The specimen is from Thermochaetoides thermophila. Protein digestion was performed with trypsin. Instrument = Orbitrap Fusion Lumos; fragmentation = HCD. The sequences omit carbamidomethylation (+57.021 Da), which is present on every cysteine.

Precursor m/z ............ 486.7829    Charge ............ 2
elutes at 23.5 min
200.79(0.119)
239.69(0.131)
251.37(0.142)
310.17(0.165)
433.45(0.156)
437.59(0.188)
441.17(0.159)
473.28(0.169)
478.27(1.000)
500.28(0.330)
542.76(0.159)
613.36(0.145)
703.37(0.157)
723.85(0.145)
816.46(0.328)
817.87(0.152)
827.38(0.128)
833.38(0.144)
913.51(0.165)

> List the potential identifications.
RLTELNAR (confident, 99%)

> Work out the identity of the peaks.
ion	m/z
y4	473.28
y6 +TE	703.37
y7 +L	816.46
b4	500.28
b5 +L	613.36
precursor-NH3²⁺	478.27

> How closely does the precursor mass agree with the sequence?
Calculated m/z: 486.7829; error: 0.0 ppm.

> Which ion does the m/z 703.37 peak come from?
Peak at m/z 703.37, assigned y6: the last 6 residues (TELNAR), charge 1+.

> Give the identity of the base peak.
At m/z 478.27 the ion is precursor-NH3²⁺, which denotes the whole peptide after loss of ammonia.

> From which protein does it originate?
Guanine nucleotide-binding protein subunit gamma (CTHT_0069370, G0SHB0, Chaetomium thermophilum), residues 130 to 137.